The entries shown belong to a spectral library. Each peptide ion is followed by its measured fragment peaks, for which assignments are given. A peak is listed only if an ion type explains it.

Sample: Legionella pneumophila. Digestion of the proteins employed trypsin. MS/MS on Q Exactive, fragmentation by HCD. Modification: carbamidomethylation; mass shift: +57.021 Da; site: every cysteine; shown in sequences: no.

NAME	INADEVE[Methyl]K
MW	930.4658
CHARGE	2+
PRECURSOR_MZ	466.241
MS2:
818.3895(100) (y7),
704.3466(72) (y6),
801.3629(49) (y7-NH3),
228.1343(29) (b2),
518.2823(26) (y4),
290.1710(24) (y2),
633.3095(22) (y5),
147.1129(18) (y1),
272.1604(18) (y2-H2O),
389.2393(16) (y3),
211.1077(15) (b2-NH3),
129.1025(14) (y1-H2O),
430.1570(13) (int NADE),
316.1139(10) (int ADE),
415.1821(9) (int ADEV),
200.1394(9) (a2),
130.0864(7) (y1-NH3),
500.2714(6) (y4-H2O),
344.1453(6) (int DEV),
186.0873(6) (int NA),
187.0715(5) (int AD),
245.0766(4) (int DE),
158.0925(3) (int NA-CO),
397.1714(3) (b4-NH3),
299.1712(3) (b3),
102.0554(3) (immonium E),
243.1338(3) (int VE[Methyl]),
301.1139(2) (int NAD)
//
How sure: 0.90

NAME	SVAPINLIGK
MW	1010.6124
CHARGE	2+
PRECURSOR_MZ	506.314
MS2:
159.1129(100) (a2),
187.1078(70) (b2),
754.4825(34) (y7),
825.5195(33) (y8),
377.7445(21) (y7^2),
438.2710(18) (int PINL),
544.3453(16) (y5),
657.4298(10) (y6),
129.1024(10) (y1-H2O),
204.1343(10) (y2),
325.1869(10) (int PIN),
258.1448(9) (b3),
183.1493(9) (int PI-CO),
169.0970(6) (b2-H2O),
147.1128(6) (y1),
551.3554(6) (int PINLI),
317.2187(5) (y3),
341.2186(5) (int INL),
211.1442(4) (int PI),
413.2625(4) (y8^2),
430.3021(4) (y4),
228.1343(4) (int IN),
143.1180(4) (int VA-CO),
171.1128(3) (int VA),
130.0864(3) (y1-NH3)
//
How sure: 0.99